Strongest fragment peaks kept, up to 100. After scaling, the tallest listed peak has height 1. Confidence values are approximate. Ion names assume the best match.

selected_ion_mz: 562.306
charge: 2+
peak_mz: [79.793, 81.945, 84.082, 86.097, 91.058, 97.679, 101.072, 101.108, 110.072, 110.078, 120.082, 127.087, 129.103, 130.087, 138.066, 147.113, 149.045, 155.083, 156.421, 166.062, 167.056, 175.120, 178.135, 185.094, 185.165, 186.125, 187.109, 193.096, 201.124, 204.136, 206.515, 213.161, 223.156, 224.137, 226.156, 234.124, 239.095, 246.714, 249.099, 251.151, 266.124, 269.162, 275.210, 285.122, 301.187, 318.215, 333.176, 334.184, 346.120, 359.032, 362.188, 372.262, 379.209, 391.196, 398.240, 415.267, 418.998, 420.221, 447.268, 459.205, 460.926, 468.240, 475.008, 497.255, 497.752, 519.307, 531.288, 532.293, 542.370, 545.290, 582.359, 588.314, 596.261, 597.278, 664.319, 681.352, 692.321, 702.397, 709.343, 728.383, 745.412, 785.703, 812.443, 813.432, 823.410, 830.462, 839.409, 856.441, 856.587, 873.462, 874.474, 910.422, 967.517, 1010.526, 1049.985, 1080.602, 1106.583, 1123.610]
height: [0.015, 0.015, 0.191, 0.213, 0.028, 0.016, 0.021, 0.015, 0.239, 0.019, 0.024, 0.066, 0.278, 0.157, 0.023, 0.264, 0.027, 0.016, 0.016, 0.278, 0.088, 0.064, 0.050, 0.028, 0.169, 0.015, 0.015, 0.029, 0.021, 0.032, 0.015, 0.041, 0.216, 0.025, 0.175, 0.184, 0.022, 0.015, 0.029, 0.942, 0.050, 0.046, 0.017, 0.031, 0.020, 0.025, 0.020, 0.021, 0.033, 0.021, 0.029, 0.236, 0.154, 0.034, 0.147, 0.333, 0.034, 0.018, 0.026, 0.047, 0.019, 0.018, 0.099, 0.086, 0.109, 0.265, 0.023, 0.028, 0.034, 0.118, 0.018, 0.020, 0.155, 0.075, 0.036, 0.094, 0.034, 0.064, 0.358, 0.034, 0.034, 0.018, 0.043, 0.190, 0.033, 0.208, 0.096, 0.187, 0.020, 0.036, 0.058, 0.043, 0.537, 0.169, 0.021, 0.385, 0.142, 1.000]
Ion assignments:
147.113: y1
318.215: y2
415.267: y3
873.462: y7
1010.526: y8
251.151: b2
379.209: b3
596.261: b5
709.343: b6
129.103: y1-H2O
130.087: y1-NH3
301.187: y2-NH3
398.240: y3-NH3
728.383: y6-NH3
856.441: y7-NH3
497.255: y8-NH3++
692.321: b6-NH3
223.156: a2
681.352: a6
1123.610: prec
346.120: internal QC(cam)G
459.205: internal QC(cam)GL
84.082: K-NH3 immonium
86.097: L/I immonium
101.072: Q immonium
101.108: K immonium
110.072: H immonium
Top hit: LHQC(cam)GLPK(carb)K (highly likely)
Modified residues: carbamidomethylation on C4 and carbamylation on K8
Calculated monoisotopic mass: 1122.5968 Da
Matched intensity: 53%
Bonds covered: 7 of 8
Protein match: DNA-directed RNA polymerase subunit beta' (rpoC, A0A7H8UAG5)
Residues: 363-371
Species: Enterobacter cloacae

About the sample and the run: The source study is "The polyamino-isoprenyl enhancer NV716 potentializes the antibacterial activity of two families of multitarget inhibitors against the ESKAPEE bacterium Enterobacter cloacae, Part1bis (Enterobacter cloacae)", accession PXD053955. The sample originates from Enterobacter cloacae. Sample conditions: strain: ATCC 23355; material: cell lysate; extract: streptavidin enrichment of click-labelled proteins. Enzyme used for proteolysis: trypsin. The spectra were recorded on Q Exactive Plus. These are deconvoluted peaks, so an ion of higher charge, the precursor included, can appear at its 1+ m/z.